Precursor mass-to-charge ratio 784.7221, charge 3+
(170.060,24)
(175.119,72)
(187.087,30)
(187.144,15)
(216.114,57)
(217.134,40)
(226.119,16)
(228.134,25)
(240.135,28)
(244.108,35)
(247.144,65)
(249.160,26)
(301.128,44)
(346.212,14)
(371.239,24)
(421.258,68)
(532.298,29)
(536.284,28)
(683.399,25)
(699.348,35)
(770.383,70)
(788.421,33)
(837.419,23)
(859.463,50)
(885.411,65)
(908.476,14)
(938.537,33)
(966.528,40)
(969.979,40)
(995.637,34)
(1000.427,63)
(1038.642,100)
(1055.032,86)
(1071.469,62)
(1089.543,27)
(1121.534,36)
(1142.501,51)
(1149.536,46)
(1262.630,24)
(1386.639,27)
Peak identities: 175.12 y1+; 421.26 y3+; 536.28 y4+; 699.35 y5+; 770.38 y6+; 885.41 y7+; 1000.43 y8+; 1071.47 y9+; 1142.50 y10+; 1386.64 y12+; 969.98 y16++; 1055.03 y18++; 244.11 b2+; 301.13 b3+; 683.40 b6+; 966.53 b8+; 532.30 b9++; 1089.54 b19++; 216.11 a2+; 938.54 a8+; 247.14 internal-VF
Suggested sequence: GWGIIRPWPFAADDAYDVFR
Reliability: 99%
Other contenders: none close
Calculated monoisotopic mass: 2351.1487 Da | Mass error: -1.8 ppm | Cleavages seen: 15 of 19 | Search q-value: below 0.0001 | Protein match: Uncharacterized protein (DPMN_108715, A0A9D4K9F4) | Location: 672-691 | Organism: Dreissena polymorpha | Measured neutral mass: 2351.144 Da | Residues whose order the peaks leave open: G1-W2, I5-R6, P7-W8, V18-F19

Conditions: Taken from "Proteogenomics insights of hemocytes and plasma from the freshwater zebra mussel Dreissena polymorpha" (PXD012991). Biological source: Dreissena polymorpha. Enzymatic digestion was performed using trypsin. Mass spectrometer used: Q Exactive.